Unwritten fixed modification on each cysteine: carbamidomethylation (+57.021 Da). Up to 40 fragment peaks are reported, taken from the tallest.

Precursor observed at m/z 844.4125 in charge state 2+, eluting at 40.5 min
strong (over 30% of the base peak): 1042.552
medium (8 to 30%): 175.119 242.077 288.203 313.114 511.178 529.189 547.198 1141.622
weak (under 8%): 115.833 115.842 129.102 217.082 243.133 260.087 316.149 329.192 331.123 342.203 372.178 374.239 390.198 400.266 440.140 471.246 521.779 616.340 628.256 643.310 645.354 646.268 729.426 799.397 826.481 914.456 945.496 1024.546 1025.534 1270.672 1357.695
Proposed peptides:
1) DGSASEVPSELSERPK, very strong, 99%
PTMs: none | Precursor mass error: +2.6 ppm | Explained intensity: 72% | Species: Homo sapiens | Measured neutral mass: 1686.810 Da | Order not fixed by the main ion series: D1-S3, S9-E10, S12-E13, R14-K16
Labelled peaks:
ion	m/z
y1-H2O	129.102
int(SE)	217.082
b3-H2O	242.077
int(EL)	243.133
b3	260.087
b4-H2O	313.114
int(SEV)	316.149
b4	331.123
y3	400.266
y9++	521.779
b6-H2O	529.189
b6	547.198
y5	616.340
b7-H2O	628.256
b7	646.268
y6	729.426
y8	945.496
y9-H2O	1024.546
y9-NH3	1025.534
y9	1042.552
y10	1141.622
y11	1270.672
y12	1357.695

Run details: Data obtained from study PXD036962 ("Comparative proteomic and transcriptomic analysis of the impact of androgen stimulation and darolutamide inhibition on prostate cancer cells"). Sample from Homo sapiens. Conditions of this sample: strain: VCaP; material: prostate cancer cell line. Proteins were subjected to digestion with trypsin. Spectra were acquired by HCD fragmentation; the instrument was Q Exactive Plus.